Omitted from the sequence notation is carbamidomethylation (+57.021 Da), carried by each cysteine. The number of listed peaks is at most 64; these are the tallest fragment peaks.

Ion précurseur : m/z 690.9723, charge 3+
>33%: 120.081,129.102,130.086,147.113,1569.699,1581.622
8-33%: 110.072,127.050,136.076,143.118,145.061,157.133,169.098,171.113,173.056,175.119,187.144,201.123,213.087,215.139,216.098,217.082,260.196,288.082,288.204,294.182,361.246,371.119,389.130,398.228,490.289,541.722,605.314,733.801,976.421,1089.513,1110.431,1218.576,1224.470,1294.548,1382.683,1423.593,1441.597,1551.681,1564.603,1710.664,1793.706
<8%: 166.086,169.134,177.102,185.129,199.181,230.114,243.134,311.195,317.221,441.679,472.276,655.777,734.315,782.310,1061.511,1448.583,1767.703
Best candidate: DGDTLGEAIAENLEDETIK plus a calcium ion in place of two protons (+37.947 Da), site not determined (strong, 90%)
Species: Spodoptera frugiperda
Precursor neutral mass: 2069.895 Da
Ion assignments:
  147.113 y1
  130.086 y1-NH3
  129.102 y1-H2O
  1581.622 b15
  1569.699 y14
  173.056 b2
  1551.681 y14-H2O
  1793.706 b17-H2O
  1224.470 b12
  288.082 b3
  1110.431 b11
  260.196 y2
  389.130 b4
  187.144 internal-TL-CO
  145.061 a2
  143.118 internal-LG-CO
  1710.664 b16
  157.133 internal-AI-CO
  371.119 b4-H2O
  1564.603 b15-NH3
  490.289 y4
  605.314 y5
  217.082 internal-DT
  215.139 internal-TL
  171.113 internal-LG
  361.246 y3
  1448.583 b14-H2O
  185.129 internal-AI
  243.134 internal-LE
  472.276 y4-H2O

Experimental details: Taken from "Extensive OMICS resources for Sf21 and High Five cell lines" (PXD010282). Species in the dataset: Spodoptera frugiperda and Trichoplusia ni. The digestion used trypsin. Fragments with a clear isotope pattern were recalculated as singly charged ions.